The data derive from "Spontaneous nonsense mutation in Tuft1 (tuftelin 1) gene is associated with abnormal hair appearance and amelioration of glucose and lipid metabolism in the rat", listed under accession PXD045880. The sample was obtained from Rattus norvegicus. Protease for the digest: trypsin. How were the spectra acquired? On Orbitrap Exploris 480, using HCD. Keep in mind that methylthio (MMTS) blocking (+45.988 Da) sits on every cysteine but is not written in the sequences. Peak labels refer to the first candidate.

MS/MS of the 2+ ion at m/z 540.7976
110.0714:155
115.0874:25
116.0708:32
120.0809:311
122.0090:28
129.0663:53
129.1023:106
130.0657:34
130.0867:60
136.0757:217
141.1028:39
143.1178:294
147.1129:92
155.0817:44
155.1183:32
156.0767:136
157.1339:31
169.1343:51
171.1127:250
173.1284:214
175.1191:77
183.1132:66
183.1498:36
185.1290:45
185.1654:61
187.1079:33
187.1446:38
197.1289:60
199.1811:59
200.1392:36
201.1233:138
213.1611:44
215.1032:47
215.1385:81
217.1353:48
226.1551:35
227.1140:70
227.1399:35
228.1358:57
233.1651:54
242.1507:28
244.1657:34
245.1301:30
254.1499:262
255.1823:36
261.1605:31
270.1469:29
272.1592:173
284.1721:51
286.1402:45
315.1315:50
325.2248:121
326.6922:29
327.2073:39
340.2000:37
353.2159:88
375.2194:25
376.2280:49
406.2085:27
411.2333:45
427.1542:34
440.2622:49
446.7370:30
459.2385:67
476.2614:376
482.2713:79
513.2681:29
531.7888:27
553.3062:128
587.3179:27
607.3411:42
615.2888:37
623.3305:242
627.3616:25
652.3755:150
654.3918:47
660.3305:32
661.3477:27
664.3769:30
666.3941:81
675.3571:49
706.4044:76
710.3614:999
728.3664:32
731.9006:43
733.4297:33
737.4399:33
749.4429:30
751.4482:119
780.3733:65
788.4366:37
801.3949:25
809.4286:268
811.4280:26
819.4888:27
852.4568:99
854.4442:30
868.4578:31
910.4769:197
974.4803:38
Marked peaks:
175.1191 → y1 +R
476.2614 → y4 +PFG
623.3305 → y5 +F
710.3614 → y6 +S
809.4286 → y7 +V
910.4769 → y8 +T
171.1127 → b2 +GL
272.1592 → b3 +T
459.2385 → y4-NH3
446.7370 → y8-H2O²⁺
254.1499 → b3-H2O
353.2159 → b4-H2O
587.3179 → b6-H2O
143.1178 → a2
244.1657 → a3
531.7888 → precursor-H2O²⁺
173.1284 → TV-CO internal
183.1132 → TV-H2O internal
187.1079 → VS internal
187.1446 → LT-CO internal
197.1289 → LT-H2O internal
201.1233 → TV internal
215.1385 → LT internal
217.1353 → FP-CO internal
245.1301 → FP internal
120.0809 → imm. F
Possible peptides:
1. GLTVSFPFGR, probability 99%
Molecular formula: C51H77N13O13; Calculated mass: 1079.5764 Da; Precursor error: +3.9 ppm; Share of listed intensity explained: 53%; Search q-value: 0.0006; Species: Rattus norvegicus; Observed mass: 1079.581 Da